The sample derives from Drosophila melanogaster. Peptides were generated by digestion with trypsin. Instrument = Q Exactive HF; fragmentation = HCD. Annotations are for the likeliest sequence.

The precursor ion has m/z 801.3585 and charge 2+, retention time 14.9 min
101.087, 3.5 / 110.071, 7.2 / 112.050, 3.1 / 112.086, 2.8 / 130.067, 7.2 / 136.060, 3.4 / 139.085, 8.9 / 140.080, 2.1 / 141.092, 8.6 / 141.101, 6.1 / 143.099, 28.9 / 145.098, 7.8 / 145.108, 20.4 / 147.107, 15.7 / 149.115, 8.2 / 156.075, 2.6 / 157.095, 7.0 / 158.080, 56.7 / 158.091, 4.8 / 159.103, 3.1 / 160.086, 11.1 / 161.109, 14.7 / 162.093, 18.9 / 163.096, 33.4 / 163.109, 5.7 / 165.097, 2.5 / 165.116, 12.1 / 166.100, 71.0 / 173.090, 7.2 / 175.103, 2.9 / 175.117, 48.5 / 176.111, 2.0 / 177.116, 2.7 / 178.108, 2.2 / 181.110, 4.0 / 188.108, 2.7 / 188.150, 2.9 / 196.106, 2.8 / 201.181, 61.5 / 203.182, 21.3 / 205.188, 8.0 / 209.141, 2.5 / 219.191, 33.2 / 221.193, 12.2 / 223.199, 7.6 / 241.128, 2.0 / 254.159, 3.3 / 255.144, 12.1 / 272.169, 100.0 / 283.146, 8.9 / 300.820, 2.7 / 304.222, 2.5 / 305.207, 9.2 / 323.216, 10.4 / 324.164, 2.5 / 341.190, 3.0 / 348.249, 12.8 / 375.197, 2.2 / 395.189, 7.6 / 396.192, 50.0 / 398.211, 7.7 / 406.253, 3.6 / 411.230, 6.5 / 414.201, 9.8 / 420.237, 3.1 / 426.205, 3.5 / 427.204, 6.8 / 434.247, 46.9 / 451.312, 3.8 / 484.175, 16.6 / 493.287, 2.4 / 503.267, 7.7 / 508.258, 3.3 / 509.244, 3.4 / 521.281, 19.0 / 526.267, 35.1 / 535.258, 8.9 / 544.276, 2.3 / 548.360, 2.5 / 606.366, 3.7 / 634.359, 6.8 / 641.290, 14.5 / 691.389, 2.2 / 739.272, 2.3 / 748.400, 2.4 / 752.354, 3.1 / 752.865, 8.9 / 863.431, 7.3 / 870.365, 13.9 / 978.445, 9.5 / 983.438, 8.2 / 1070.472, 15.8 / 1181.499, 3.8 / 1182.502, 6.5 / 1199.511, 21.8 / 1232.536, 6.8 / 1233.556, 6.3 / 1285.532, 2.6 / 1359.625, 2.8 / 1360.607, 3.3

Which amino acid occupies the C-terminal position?
Arginine, R.

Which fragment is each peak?
112.086: Imm-R-NH3
158.091: y1-NH3
175.117: y1
254.159: y2-H2O
255.144: y2-NH3
272.169: y2
305.207: intact tag
341.190: y3-H3PO4
398.211: y4-H3PO4
406.253: a1
434.247: b1
493.287: a2
503.267: b2-H2O
521.281: b2
526.267: y5-H3PO4
606.366: a3
634.359: b3
641.290: y6-H3PO4
691.389: b4
739.272: y6
748.400: b5
752.354: prec-H3PO4 2+
863.431: b6
870.365: y9-H3PO4
978.445: b7
983.438: y10-H3PO4
1070.472: y11-H3PO4
1232.536: b10-H3PO4

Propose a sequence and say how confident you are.
* [+304.2054]-ESIGGDDQGS[+79.9663]PR: 0.99

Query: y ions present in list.
y1, y2 and y6.